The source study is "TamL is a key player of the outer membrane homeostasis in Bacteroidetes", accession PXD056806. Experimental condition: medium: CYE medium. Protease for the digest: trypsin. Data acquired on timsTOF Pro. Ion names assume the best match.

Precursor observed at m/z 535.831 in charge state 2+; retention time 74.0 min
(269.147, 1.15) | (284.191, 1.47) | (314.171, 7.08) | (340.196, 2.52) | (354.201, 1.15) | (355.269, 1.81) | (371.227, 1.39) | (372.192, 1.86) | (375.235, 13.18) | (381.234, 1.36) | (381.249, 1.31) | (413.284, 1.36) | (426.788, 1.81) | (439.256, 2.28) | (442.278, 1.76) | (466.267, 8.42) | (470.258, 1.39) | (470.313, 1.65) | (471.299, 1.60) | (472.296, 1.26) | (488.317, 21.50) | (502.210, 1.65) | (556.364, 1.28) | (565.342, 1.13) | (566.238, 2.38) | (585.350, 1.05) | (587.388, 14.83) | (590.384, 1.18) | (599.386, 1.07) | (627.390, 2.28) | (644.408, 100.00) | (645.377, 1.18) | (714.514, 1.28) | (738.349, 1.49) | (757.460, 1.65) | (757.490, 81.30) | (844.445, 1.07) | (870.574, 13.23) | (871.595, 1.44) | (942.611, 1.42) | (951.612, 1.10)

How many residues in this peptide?
The peptide is 10 residues long.

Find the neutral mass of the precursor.
The value is 1069.647 Da, the product of (m/z − 1.00728) and 2.

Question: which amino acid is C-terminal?
R (arginine).

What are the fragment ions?
mz,ion
314.171,b(3)
375.235,y(3)
426.788,y(8)-H2O 2+
466.267,b(5)-H2O
470.313,y(4)-H2O
488.317,y(4)
587.388,y(5)
644.408,y(6)
757.490,y(7)
870.574,y(8)

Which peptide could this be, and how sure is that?
EAILGVISLR
P(correct): 0.99
Close rivals: -

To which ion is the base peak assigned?
m/z 644.408 is due to y(6), that is, the last 6 residues (GVISLR), charge 1+.

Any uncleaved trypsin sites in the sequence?
No missed cleavages.